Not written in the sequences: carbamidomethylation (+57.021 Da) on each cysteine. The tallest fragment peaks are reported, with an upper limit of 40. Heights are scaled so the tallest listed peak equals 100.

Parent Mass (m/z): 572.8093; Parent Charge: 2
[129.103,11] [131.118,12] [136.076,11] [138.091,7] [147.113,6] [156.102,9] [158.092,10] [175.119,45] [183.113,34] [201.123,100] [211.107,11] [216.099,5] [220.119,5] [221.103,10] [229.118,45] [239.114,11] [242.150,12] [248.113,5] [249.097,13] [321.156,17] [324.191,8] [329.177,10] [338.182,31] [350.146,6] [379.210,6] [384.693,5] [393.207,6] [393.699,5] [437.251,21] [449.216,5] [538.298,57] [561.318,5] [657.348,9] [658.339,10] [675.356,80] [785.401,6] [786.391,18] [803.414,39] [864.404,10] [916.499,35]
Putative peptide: EVLQHTVYR
Estimated probability: 99%
Mods: none
Calculated monoisotopic mass: 1143.6037 Da
Precursor error: +0.3 ppm
Explained intensity: 80%
Bond coverage: 7 of 8
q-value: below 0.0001
Taxon: Proteus mirabilis
Interpreted peaks: 201.123 = a2, 675.356 = y5, 538.298 = y4, 175.119 = y1, 229.118 = b2, 803.414 = y6, 916.499 = y7, 338.182 = y2, 437.251 = y3, 786.391 = y6-NH3, 321.156 = y2-NH3, 242.150 = int(LQ), 211.107 = b2-H2O, 239.114 = int(HT), 136.076 = immonium Y, 221.103 = int(HT-H2O), 329.177 = y5-H2O^2, 158.092 = y1-NH3, 657.348 = y5-H2O, 324.191 = b3-H2O, 393.207 = y6-H2O^2, 785.401 = y6-H2O, 379.210 = int(LQH), 393.699 = y6-NH3^2

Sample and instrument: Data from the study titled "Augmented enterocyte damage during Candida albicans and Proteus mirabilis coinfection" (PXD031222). The study's record names Candida albicans and Proteus mirabilis HI4320. Sample conditions: strain: HI4320; medium: KBM cell culture medium; treatment: none (unconditioned medium); time: 5 h. Digest: trypsin. Instrument of acquisition: Q Exactive HF.